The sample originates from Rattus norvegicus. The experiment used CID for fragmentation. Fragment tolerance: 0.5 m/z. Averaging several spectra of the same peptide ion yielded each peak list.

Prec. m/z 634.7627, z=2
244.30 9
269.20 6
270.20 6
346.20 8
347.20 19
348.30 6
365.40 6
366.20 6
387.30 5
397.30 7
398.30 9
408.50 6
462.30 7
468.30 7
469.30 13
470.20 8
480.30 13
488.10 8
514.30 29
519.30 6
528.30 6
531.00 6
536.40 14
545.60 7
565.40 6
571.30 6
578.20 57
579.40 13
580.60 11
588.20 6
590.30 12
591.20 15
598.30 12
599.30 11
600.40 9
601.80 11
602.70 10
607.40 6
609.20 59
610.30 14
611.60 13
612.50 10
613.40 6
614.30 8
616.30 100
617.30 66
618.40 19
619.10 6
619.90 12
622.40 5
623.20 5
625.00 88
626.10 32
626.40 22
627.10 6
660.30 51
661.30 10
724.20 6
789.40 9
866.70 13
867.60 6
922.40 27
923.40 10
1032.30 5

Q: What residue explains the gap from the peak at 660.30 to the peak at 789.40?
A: Subtraction gives 129.10, which matches the residue mass of glutamate (E) (129.04).

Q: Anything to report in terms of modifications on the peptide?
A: Modifications to report: none.

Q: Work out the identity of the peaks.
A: y4 480.30 | y5 +E 609.20 | y6 +D 724.20 | y8 +PT 922.40 | b3 +SCR 347.20 | b6 +PTD 660.30 | b7 +E 789.40 | b5-NH3 528.30 | y10²⁺ or y5-H2O 591.20 | y5 isotope 610.30 | b6 isotope 661.30 | y8 isotope 923.40

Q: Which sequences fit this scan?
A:
1) SCRPTDEACMR | 99%

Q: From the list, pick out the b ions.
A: b3, b6 and b7.

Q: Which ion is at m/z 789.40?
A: m/z 789.40 is labelled b7, which refers to the first 7 residues (SCRPTDE), charge 1+.